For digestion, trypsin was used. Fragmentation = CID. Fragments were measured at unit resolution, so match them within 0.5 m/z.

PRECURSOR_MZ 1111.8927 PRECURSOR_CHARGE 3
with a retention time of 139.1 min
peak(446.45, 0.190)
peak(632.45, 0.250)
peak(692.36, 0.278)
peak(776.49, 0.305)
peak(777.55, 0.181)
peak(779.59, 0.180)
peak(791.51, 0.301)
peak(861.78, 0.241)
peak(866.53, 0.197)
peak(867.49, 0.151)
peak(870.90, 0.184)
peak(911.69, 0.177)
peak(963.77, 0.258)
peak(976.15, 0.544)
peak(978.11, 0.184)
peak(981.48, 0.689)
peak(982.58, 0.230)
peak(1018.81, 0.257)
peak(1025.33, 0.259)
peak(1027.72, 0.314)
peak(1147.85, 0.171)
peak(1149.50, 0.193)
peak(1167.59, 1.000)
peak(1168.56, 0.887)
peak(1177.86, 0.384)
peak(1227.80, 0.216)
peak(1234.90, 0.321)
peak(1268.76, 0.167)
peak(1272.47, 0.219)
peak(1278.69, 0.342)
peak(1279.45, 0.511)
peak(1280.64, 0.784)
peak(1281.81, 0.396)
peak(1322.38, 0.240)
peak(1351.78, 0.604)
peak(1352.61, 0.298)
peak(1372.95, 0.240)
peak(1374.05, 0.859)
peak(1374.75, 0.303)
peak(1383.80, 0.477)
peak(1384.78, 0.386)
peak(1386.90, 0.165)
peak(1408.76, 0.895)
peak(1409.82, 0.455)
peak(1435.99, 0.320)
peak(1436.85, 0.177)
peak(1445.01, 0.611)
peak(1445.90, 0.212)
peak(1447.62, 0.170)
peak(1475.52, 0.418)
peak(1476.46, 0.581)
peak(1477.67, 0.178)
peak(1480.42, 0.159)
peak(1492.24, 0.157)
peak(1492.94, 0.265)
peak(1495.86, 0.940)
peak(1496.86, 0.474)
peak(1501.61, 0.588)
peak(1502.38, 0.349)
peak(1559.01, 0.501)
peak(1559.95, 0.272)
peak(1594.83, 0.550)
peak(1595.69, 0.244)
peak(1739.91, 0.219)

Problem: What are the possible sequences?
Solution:
  KTDTFVVSSVYGVGEGLVSGALDADSFWLDAK (99%)

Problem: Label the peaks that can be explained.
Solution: 446.45: y(4), 632.45: y(5), 692.36: b(6) or b(13)++, 779.59: y(6), 791.51: b(7), 866.53: y(7), 870.90: b(17)++, 963.77: b(19)++, 976.15: y(19)++, 981.48: y(8), 982.58: y(8) iso1, 1018.81: b(21)-H2O++, 1027.72: b(21)++, 1149.50: y(10)-H2O, 1167.59: y(10), 1168.56: y(10) iso1, 1227.80: b(11), 1234.90: b(25)++, 1272.47: y(25)++, 1280.64: y(11), 1281.81: y(11) iso1, 1351.78: y(12) or b(27)++, 1383.80: b(13), 1384.78: b(13) iso1, 1408.76: y(13), 1409.82: y(13) iso1, 1445.01: y(28)++ or b(28)++, 1492.24: b(29)-H2O++, 1495.86: y(14), 1496.86: y(14) iso1, 1501.61: b(29)++, 1559.01: b(30)++, 1594.83: y(15), 1595.69: y(15) iso1, 1739.91: b(17)

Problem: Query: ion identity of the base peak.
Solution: m/z 1167.59: y(10), the last 10 residues (DADSFWLDAK), charge 1+.